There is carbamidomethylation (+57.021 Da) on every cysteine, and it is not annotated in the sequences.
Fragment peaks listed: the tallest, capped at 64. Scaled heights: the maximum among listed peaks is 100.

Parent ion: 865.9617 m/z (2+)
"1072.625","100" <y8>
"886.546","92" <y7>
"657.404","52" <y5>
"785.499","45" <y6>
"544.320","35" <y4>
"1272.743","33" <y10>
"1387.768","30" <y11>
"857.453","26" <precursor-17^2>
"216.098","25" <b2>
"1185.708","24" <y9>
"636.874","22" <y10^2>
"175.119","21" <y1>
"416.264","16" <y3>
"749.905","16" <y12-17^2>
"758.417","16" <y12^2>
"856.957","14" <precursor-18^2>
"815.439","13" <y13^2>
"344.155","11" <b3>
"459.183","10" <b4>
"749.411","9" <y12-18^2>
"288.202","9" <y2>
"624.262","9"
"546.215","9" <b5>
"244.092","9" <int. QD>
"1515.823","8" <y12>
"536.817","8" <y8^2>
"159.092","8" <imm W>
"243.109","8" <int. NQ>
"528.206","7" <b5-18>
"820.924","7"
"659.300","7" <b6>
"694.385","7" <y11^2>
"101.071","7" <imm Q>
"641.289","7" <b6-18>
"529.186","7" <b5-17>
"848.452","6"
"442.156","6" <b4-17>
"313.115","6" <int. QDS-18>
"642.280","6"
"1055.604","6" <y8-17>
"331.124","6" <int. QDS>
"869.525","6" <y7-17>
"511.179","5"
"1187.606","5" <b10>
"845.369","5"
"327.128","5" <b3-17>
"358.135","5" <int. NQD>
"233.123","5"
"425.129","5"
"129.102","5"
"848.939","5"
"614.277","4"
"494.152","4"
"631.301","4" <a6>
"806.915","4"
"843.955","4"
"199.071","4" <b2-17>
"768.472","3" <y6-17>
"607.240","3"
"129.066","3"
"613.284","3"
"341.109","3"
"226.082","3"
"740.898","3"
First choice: TNQDSLWTKLQQIR, 99%
Calculated mass: 1729.9111 Da; Share of listed intensity explained: 89%; Cleavages seen: 13 of 13; Neutral mass: 1729.909 Da

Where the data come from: Experimental condition: run type: standard. Spectra were acquired by HCD fragmentation. No biological sample was used; the peptides were synthesised.